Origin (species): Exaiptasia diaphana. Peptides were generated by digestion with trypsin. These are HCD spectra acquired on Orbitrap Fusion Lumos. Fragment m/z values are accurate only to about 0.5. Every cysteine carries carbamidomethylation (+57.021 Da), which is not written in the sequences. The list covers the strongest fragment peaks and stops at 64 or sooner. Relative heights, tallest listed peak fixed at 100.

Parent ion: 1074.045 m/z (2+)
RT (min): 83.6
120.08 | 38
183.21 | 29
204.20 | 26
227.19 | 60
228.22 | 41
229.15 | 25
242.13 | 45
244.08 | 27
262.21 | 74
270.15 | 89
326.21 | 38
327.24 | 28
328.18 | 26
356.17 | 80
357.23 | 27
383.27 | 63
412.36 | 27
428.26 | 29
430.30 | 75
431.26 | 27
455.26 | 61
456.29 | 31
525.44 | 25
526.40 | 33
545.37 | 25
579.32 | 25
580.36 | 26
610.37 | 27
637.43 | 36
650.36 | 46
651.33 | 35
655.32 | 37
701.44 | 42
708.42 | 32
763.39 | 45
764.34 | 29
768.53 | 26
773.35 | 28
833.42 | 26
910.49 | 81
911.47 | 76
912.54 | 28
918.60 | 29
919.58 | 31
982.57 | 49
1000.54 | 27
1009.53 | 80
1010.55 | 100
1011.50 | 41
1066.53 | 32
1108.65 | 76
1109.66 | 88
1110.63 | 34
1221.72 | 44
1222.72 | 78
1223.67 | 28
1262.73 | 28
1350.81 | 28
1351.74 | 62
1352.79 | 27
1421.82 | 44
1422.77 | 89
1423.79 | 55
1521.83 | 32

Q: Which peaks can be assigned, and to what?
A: 262.21 = y2 +SR, 579.32 = y5 +SDD, 650.36 = y6 +A, 763.39 = y7 +L, 910.49 = y8 +F, 1009.53 = y9 +V, 1108.65 = y10 +V, 1221.72 = y11 +L, 1350.81 = y12 +E, 1421.82 = y13 +A, 610.37 = b6-NH3, 708.42 = b7-H2O, 120.08 = Imm-F, 764.34 = y7 isotope

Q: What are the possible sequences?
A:
1) LGTPEEVAELVVFLASDDSR (confidence 0.99)

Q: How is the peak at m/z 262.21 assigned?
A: m/z 262.21 is due to y2, that is, the last 2 residues (SR), charge 1+.

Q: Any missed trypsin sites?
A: None.

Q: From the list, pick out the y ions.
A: y2, y5, y6, y7, y8, y9, y10, y11, y12 and y13.